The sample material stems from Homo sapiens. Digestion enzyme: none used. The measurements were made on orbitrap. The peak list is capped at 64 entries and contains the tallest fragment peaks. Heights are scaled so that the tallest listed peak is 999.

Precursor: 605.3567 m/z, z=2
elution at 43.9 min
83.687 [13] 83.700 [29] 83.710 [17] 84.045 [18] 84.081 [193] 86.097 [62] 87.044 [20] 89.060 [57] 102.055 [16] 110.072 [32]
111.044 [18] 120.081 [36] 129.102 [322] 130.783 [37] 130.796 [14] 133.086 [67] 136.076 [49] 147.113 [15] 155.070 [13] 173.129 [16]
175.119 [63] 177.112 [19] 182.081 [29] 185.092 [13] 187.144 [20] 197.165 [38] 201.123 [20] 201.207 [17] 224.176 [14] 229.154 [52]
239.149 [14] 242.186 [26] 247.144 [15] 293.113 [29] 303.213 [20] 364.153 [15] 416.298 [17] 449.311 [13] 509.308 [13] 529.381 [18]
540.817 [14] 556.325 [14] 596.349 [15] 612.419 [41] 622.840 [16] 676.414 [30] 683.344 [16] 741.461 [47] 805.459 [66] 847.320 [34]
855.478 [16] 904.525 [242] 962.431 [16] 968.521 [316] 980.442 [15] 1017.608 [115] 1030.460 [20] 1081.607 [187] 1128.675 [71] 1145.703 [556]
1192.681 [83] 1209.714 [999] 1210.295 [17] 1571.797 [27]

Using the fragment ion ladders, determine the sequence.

Precursor (2+) at m/z 605.3567: neutral mass 1208.699 Da.

Starting from water plus a proton (19.018), the y series reads from the C-terminus:
y1 175.119: +156.101 = R
y2 303.213: +128.094 = K
y3 416.298: +113.085 = L/I
y4 529.381: +113.083 = L/I
y5 676.414: +147.033 = M(+15.99)
y6 805.459: +129.045 = E
y7 968.521: +163.062 = Y
y8 1081.607: +113.086 = L/I
End of the y ladder to MH+: 128.10 = K

The matching sequence is KLYEM(ox)ILKR, which has a calculated mass of 1208.695 Da. Telling L from I takes more than these masses.

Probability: 99%
Fragment assignments: 175.119 y(1), 303.213 y(2), 416.298 y(3), 529.381 y(4), 676.414 y(5), 805.459 y(6), 968.521 y(7), 1081.607 y(8), 242.186 b(2), 612.419 y(5)-CH4SO, 741.461 y(6)-CH4SO, 904.525 y(7)-CH4SO, 1017.608 y(8)-CH4SO, 224.176 b(2)-H2O, 596.349 precursor-H2O^2, 84.045 imm E-H2O, 84.081 imm K-NH3, 86.097 imm L/I, 102.055 imm E, 136.076 imm Y